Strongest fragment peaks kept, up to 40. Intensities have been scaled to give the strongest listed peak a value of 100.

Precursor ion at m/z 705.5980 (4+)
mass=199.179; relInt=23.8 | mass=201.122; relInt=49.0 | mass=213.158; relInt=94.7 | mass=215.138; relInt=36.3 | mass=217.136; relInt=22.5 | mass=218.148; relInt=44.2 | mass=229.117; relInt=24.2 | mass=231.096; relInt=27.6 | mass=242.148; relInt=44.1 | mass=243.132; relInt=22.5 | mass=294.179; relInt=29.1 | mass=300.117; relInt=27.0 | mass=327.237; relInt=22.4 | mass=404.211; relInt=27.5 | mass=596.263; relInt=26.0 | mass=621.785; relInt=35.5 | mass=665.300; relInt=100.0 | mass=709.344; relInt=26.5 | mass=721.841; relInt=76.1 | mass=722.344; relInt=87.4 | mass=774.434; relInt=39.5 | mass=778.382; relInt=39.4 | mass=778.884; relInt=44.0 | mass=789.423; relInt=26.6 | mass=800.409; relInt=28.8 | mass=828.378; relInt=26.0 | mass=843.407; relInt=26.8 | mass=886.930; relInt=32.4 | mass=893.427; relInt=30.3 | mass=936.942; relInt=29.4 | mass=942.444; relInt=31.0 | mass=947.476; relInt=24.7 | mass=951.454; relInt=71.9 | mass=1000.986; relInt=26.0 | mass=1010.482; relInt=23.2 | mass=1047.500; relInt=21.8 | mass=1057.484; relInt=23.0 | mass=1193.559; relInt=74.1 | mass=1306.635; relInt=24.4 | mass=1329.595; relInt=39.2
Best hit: ALGITSEQFSTELLSANTQHEMHFK 90%
Formula: C123H191N33O41S
Monoisotopic mass: 2818.3596 Da
Mass error: +1.2 ppm
Share of listed intensity explained: 44%
Bond coverage: 11 of 24
Taxon: Sparus aurata
Stretches of unproven order: A1-G3, I4-Q8, T11-E12, A16-N17, T18-Q19, H20-H23, F24-K25
Assignments: 294.179 = y2; 828.378 = y6; 1057.484 = y8; 621.785 = y10^2; 1329.595 = y11; 665.300 = y11^2; 721.841 = y12^2; 778.382 = y13^2; 893.427 = y15^2; 936.942 = y16^2; 1010.482 = y17^2; 242.148 = b3; 800.409 = b8; 947.476 = b9; 722.344 = y12^2 isotope; 778.884 = y13^2 isotope

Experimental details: The sample comes from Sparus aurata. The sample: material: skin mucus; treatment: hypoxia. Enzyme: trypsin. Acquisition was done on Q Exactive.